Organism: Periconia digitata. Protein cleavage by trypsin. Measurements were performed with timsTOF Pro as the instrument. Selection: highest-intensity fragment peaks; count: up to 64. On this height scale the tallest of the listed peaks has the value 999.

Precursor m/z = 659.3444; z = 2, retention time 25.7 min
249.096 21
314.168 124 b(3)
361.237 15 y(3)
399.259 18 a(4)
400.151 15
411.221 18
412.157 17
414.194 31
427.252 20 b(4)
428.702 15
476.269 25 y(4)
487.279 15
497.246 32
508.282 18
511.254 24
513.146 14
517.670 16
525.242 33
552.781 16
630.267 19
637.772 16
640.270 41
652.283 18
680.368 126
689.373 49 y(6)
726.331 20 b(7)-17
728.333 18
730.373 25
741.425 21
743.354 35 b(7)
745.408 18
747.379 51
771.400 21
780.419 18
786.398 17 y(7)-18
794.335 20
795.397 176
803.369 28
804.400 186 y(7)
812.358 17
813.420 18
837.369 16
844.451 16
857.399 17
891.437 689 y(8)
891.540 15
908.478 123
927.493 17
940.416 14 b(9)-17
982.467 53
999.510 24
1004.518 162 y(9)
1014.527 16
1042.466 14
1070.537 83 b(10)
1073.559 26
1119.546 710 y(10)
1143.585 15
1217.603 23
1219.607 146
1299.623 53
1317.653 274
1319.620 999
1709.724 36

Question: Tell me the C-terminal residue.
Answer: K (lysine).

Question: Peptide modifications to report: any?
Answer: No modifications to list.

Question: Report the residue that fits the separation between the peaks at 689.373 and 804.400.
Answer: The residue matching the gap of 115.027 is aspartate (D), residue mass 115.027.

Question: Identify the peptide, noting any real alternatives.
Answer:
1. VVDISDNVDITK, probability 99%

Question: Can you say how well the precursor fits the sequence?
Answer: The m/z should be 659.3485 in theory, so the error is -6.2 ppm.

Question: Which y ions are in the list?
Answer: y3, y4, y6, y7, y8, y9 and y10.